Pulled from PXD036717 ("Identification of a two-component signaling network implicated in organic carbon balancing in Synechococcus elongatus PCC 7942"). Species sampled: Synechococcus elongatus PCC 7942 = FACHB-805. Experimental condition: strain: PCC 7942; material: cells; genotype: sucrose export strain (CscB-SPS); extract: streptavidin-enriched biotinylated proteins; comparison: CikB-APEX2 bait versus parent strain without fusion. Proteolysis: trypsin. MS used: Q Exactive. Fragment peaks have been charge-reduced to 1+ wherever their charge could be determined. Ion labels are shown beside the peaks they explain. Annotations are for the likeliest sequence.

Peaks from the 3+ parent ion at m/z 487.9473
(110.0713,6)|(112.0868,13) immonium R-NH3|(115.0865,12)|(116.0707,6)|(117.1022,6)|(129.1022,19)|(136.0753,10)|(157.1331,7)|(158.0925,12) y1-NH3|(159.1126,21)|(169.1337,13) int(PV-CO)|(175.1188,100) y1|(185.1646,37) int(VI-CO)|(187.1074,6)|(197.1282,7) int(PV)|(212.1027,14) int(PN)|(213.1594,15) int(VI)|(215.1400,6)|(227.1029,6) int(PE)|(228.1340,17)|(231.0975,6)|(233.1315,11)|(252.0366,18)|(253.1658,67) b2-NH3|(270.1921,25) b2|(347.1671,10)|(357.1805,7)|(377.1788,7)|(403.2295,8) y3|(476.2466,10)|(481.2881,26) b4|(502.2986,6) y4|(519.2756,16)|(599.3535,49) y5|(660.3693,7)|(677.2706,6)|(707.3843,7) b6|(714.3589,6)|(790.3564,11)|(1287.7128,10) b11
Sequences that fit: {"LRPNPERPVIDR": "99%"}
Mods: none
Calculated mass: 1460.8212 Da
Error: -0.8 ppm
Share of listed intensity explained: 64%
Residues the ladder does not order: L1-R2, P3-N4, P5-E6, I10-D11